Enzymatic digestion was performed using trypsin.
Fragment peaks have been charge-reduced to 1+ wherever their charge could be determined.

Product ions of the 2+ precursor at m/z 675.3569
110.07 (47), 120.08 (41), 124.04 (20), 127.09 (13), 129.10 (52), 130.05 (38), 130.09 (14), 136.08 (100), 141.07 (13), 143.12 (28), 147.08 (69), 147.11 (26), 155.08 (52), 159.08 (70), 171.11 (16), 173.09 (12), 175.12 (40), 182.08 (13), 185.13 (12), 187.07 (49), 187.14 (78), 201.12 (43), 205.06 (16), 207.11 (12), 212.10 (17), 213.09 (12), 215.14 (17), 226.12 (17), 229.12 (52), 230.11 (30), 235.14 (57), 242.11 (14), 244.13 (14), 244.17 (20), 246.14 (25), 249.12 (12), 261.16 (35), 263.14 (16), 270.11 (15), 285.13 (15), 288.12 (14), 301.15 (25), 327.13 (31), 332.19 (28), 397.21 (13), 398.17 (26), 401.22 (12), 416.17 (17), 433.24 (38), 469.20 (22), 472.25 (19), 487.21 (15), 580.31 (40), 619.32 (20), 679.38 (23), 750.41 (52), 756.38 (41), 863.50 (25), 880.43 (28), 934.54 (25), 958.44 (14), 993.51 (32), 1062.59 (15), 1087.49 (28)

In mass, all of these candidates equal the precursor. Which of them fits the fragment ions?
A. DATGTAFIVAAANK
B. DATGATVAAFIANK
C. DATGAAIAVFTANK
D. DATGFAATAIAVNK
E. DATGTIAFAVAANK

The answer is C.

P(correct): 99%
Peak identities:
147.11 → y1
261.16 → y2
332.19 → y3
433.24 → y4
580.31 → y5
679.38 → y6
750.41 → y7
863.50 → y8
934.54 → y9
1062.59 → y11
187.07 → b2
288.12 → b3
416.17 → b5
487.21 → b6
129.10 → y1-H2O
130.09 → y1-NH3
244.13 → y2-NH3
270.11 → b3-H2O
327.13 → b4-H2O
398.17 → b5-H2O
469.20 → b6-H2O
159.08 → a2
212.10 → int(ATG-H2O)
230.11 → int(ATG)
301.15 → int(ATGA)
120.08 → Imm-F